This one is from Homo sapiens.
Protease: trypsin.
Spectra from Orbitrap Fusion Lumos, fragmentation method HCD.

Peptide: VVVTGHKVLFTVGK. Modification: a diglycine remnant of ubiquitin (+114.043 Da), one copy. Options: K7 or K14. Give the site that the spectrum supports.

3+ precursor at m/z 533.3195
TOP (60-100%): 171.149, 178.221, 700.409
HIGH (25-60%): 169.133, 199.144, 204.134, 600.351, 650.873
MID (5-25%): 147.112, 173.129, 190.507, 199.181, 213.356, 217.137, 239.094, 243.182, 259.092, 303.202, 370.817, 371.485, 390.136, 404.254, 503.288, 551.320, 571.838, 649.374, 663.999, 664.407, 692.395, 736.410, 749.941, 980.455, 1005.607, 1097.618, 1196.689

It is K7, and not K14, that fits y2+ at 204.134, y5+ at 551.320 and y6+ at 664.407. Localized to K7: VVVTGHK(gg)VLFTVGK.

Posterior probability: 99%
Assigned peaks: 147.112 (y1+) | 171.149 (a2+) | 199.144 (b2+) | 204.134 (y2+) | 303.202 (y3+) | 404.254 (y4+) | 551.320 (y5+) | 571.838 (y9++) | 600.351 (y10++) | 650.873 (y11++) | 664.407 (y6+) | 700.409 (y12++) | 749.941 (y13++) | 1005.607 (y8+)